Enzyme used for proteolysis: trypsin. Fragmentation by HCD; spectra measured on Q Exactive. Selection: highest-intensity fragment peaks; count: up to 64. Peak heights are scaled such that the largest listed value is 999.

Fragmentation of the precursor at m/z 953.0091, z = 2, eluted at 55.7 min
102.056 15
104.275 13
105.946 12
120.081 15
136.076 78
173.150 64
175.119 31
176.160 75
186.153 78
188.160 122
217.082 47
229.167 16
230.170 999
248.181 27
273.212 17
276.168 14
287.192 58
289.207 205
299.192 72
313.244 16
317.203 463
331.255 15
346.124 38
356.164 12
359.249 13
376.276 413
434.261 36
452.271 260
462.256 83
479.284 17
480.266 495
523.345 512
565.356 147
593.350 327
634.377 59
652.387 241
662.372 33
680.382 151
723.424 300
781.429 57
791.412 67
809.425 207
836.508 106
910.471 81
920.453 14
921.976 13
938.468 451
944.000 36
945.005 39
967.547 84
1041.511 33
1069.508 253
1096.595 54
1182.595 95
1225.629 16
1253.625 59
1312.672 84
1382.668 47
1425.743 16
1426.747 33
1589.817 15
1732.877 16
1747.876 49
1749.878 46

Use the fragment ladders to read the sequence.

In neutral form, the 2+ precursor at m/z 953.0091 has a mass of 1904.004 Da.

y series, C-terminal end first, starting from the mass of water plus a proton (19.018):
y1 376.276: +357.258 = K(+229.16)
y2 523.345: +147.069 = F
y3 652.387: +129.042 = E
y4 723.424: +71.037 = A
y5 836.508: +113.084 = L/I
y6 967.547: +131.039 = M
y7 1096.595: +129.048 = E
y8 1225.629: +129.034 = E
y9 1312.672: +87.043 = S
y10 1425.743: +113.071 = L/I
Last y -> MH+ (whole peptide): 479.27 = perhaps S + Y, after taking off the terminal +229.16 (order unknown)

b series read N-terminus first; origin at a proton (1.007):
b1 317.203: +316.196 = S with the terminal +229.16
b2 480.266: +163.063 = Y
b3 593.350: +113.084 = L/I
b4 680.382: +87.032 = S
b5 809.425: +129.043 = E
b6 938.468: +129.043 = E
b7 1069.508: +131.040 = M
b8 1182.595: +113.087 = L/I
b9 1253.625: +71.030 = A
b10 1382.668: +129.043 = E
Delta mass, final b ion to full peptide (MH+ minus water): 504.33 = perhaps F + K(+229.16) (order unknown)

matched_peptide = [TMT6plex]-SYLSEEMIAEFK[TMT6plex]; calculated_mass = 1904.001 Da. The ladders do not distinguish L from I.

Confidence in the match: almost certain
Annotation:
whole tag: 230.170
y2: 523.345
b2: 480.266
b1: 317.203
b6: 938.468
y1: 376.276
b3: 593.350
y4: 723.424
a2: 452.271
b7: 1069.508
y3: 652.387
b5: 809.425
a1: 289.207
b4: 680.382
a3: 565.356
y5: 836.508
b8: 1182.595
y9: 1312.672
y6: 967.547
b2-H2O: 462.256
a6: 910.471
imm(Y): 136.076
b5-H2O: 791.412
y3-H2O: 634.377
b9: 1253.625
a5: 781.429
y7: 1096.595
internal-SE: 217.082
b10: 1382.668
internal-SEE: 346.124
precursor-H2O 2+: 944.000
a7: 1041.511
b4-H2O: 662.372
y10: 1425.743
y8: 1225.629
imm(F): 120.081
imm(E): 102.056
b6-H2O: 920.453
y1-NH3: 359.249